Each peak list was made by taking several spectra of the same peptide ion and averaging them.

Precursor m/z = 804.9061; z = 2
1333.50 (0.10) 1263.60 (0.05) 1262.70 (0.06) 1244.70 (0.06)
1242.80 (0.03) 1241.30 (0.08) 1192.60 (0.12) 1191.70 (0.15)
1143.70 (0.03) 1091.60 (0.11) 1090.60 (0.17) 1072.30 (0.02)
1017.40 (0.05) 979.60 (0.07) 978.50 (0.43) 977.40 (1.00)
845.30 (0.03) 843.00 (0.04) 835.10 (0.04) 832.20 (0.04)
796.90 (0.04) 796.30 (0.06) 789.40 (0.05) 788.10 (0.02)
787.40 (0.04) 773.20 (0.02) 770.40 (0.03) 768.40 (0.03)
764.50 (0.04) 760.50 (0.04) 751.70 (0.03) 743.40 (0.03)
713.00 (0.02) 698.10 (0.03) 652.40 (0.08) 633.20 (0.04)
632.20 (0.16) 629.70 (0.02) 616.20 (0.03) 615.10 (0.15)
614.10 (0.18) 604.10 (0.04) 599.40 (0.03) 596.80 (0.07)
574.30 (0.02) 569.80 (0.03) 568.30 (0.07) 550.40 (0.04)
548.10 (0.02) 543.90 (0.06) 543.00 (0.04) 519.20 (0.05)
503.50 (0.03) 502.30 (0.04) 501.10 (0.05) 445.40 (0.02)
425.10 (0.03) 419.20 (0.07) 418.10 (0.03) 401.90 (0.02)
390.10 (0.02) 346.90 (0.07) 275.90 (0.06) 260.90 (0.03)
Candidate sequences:
1. M[Oxidation]QAATLPLDNISYR (0.99)
Modifications: oxidation on M1
Elemental formula: C69H113N19O23S
Backbone bonds with an ion: 7 of 13
Protein: Inward rectifier potassium channel 4 (Kcnj4, P52190)
Residues the ladder does not order: M1-Q2, P7-D9, N10-I11, S12-R14
Explained peaks: 977.40 y8+, 978.50 y8+ isotope, 614.10 b6-H2O+, 1090.60 y9+, 632.20 b6+, 1191.70 y10+, 1192.60 y10+ isotope, 1091.60 y9+ isotope, 1333.50 y12+, 652.40 y5+, 346.90 b3+, 1262.70 y11+, 275.90 b2+, 1244.70 y11-H2O+, 501.10 b5-H2O+, 1263.60 y11+ isotope, 519.20 b5+, 633.20 b6+ isotope, 425.10 y3+, 418.10 b4+, 390.10 a4+

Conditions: Source species: Rattus norvegicus. Frag. method: CID. Fragment m/z values are accurate only to about 0.5.